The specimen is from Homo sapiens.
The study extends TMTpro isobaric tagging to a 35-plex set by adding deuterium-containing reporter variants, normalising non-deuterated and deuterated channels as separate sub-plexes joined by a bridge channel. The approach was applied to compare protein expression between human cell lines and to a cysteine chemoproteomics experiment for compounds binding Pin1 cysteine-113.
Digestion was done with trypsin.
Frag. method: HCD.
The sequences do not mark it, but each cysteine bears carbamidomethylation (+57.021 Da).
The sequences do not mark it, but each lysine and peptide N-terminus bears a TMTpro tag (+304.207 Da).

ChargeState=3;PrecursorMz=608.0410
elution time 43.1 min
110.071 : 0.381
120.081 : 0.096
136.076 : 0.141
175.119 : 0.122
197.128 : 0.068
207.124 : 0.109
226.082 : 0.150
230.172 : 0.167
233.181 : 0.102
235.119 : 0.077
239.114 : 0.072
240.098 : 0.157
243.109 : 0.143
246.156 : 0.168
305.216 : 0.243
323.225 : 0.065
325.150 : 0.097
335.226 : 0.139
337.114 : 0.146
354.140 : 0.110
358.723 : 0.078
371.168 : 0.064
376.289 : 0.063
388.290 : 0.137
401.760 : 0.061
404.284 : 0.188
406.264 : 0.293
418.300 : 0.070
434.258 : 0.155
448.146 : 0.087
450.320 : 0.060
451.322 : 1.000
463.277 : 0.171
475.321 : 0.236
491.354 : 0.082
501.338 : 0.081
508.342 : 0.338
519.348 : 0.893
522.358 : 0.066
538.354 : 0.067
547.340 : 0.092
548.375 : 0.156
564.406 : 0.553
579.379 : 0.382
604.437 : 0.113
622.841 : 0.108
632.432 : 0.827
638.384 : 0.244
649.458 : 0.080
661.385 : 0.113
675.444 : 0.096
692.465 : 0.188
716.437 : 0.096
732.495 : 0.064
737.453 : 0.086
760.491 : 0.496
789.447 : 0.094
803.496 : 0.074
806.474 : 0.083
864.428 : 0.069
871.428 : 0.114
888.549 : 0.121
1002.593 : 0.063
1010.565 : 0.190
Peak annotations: 451.32 -> y1 | 519.35 -> b2 | 632.43 -> b3 | 564.41 -> y2 | 760.49 -> b4 | 406.26 -> b1 | 305.22 -> cleaved tag | 692.47 -> y3 | 243.11 -> internal-QN | 888.55 -> b5 | 604.44 -> a3 | 675.44 -> y3-NH3 | 491.35 -> a2 | 501.34 -> b2-H2O | 803.50 -> y4-NH3 | 732.50 -> a4 | 371.17 -> internal-QQN | 1002.59 -> b6
Candidate: TLLQQNQQLK
Match confidence: 0.99
Runners-up: -
Modifications: only the fixed ones
Chemical formula: C68[13C]14H142N18[15N]4O23
Calculated monoisotopic mass: 1821.0969 Da
Mass error: +2.3 ppm
Matched intensity: 47%
Residues the ladder does not order: none